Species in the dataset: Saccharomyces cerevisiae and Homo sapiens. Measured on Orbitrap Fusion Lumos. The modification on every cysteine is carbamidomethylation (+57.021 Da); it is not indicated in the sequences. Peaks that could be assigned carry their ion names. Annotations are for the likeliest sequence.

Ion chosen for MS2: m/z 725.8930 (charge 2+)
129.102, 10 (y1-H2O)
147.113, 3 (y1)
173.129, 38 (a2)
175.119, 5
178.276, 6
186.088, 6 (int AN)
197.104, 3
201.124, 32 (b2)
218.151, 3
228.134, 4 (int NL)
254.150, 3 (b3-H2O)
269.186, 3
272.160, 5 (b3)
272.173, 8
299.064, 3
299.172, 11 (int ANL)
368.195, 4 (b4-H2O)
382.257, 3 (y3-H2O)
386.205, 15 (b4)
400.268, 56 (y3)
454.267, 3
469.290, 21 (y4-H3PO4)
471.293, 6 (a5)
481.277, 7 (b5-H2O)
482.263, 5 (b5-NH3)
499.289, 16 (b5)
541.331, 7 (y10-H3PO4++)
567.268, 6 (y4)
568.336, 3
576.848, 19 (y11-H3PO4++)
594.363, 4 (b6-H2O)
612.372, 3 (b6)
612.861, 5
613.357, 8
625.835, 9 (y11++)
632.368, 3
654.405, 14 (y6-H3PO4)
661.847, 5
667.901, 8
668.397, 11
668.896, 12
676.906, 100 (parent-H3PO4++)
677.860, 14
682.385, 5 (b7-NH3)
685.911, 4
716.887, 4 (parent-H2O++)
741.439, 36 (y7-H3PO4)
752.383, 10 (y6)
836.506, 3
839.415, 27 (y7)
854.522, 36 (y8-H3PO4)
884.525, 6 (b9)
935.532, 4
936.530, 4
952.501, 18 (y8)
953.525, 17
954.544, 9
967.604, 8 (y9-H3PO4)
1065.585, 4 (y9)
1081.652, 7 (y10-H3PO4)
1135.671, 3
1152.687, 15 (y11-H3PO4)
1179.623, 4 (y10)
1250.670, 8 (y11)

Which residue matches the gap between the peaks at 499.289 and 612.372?
A difference of 113.083 is observed; it matches leucine or isoleucine (L/I), residue mass 113.084.

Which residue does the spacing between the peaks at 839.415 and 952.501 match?
A difference of 113.086 is observed; it matches leucine or isoleucine (L/I), residue mass 113.084.

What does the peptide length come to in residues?
The peptide has 13 residues.

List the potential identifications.
TVANLLSGKS[Phospho]PRK
Probability: 0.99